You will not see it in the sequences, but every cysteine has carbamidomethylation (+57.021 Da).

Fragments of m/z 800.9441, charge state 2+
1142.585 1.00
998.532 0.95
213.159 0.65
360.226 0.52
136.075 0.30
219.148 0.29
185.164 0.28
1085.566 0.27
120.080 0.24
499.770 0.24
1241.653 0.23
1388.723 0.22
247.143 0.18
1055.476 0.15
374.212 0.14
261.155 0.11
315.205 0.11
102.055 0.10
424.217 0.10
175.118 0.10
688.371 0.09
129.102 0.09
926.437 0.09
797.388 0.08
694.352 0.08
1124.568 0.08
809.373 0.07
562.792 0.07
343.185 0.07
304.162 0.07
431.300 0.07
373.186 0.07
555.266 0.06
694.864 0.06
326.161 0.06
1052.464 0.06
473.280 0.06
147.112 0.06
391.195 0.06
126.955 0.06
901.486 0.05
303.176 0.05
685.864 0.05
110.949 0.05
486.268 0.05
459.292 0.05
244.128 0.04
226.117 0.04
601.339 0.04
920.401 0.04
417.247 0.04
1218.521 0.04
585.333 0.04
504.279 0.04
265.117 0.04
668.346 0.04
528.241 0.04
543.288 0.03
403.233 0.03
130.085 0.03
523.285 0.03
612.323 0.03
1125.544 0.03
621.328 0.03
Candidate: IVFVGSPVNSQVAQR (prob. 0.99)
Modifications: none | Mass error: +0.2 ppm | Explained intensity: 74% | Bonds covered: 12 of 14 | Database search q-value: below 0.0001 | Precursor neutral mass: 1599.874 Da
Fragment annotation:
175.12: y1
303.18: y2
374.21: y3
473.28: y4
601.34: y5
688.37: y6
901.49: y8
998.53: y9
499.77: y9^2
1085.57: y10
543.29: y10^2
1142.59: y11
1241.65: y12
621.33: y12^2
1388.72: y13
694.86: y13^2
213.16: b2
360.23: b3
459.29: b4
1124.57: y11-H2O
562.79: y11-H2O^2
612.32: y12-H2O^2
685.86: y13-H2O^2
585.33: b6-H2O
185.16: a2
431.30: a4
219.15: VF-CO internal
226.12: VGS-H2O internal
244.13: VGS internal
247.14: VF internal
304.16: FVG internal
391.20: FVGS internal
403.23: VFVG internal
120.08: immonium F
Probable co-eluting peptide: WRPDLEEEYEDQDGNVYNK, charge 3, m/z 800.35; its peaks: y1 147.11, y2 261.16, b2 343.19, y3 424.22, y4 523.29, b4 555.27, b5 668.35, y6 694.35, b6 797.39, y7 809.37, b7 926.44, y9 1052.46, b8 1055.48

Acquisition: The sample was taken from Marchantia polymorpha. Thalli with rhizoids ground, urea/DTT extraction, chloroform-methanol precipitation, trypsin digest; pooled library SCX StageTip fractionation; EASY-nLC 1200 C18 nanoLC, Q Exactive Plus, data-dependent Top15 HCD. Conditions of this sample: run type: fraction series; material: thallus with rhizoids; pooled conditions: Tak-1, Tak-2, Mpfer-1, Mpmri-1; extract: strong cation exchange fractionation; fraction: SCX fraction 8. Cleaved with trypsin. Acquisition details: instrument Q Exactive Plus, fragmentation HCD.